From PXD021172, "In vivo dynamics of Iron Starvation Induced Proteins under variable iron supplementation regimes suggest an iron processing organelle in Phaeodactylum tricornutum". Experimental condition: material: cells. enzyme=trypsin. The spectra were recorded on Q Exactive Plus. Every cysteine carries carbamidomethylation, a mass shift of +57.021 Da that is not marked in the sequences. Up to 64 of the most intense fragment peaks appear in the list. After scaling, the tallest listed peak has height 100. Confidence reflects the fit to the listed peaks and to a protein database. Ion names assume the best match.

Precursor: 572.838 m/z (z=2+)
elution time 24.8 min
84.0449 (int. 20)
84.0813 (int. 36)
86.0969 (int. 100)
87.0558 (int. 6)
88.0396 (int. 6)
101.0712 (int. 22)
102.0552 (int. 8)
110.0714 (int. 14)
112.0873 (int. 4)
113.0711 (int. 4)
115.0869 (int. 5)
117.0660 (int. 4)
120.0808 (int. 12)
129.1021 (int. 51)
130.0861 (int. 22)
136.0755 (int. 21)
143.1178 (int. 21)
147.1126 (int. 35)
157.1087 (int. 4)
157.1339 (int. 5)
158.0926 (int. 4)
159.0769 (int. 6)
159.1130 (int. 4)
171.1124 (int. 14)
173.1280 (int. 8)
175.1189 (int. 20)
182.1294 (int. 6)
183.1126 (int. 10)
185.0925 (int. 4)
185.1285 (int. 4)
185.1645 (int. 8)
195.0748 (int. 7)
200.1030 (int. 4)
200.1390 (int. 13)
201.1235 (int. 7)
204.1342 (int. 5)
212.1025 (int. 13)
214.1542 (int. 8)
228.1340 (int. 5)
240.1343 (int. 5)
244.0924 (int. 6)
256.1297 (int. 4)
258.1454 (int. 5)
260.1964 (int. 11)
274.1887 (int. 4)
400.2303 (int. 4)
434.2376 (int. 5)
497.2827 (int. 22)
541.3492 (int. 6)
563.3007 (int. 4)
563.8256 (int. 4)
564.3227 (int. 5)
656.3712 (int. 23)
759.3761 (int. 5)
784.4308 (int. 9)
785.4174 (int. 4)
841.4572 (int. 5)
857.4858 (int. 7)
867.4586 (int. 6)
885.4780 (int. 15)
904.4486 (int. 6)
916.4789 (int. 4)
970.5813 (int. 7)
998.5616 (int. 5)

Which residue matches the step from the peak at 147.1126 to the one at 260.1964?
The spacing of 113.0838 matches leucine or isoleucine (L/I), whose residue mass is 113.0841.

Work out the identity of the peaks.
147.1126 is y1 +K, 260.1964 is y2 +L, 541.3492 is b5, 656.3712 is b6 +D, 784.4308 is b7 +Q, 885.4780 is b8 +T, 998.5616 is b9 +L, 129.1021 is y1-H2O, 130.0861 is y1-NH3, 434.2376 is b8-H2O 2+, 857.4858 is a8, 564.3227 is parent-NH3 2+, 84.0449 is Imm-Q-NH3, 84.0813 is Imm-K-NH3, 86.0969 is Imm-L/I, 88.0396 is Imm-D, 101.0712 is Imm-Q, 112.0873 is Imm-R-NH3

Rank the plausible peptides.
RLASLDQTLK (99%)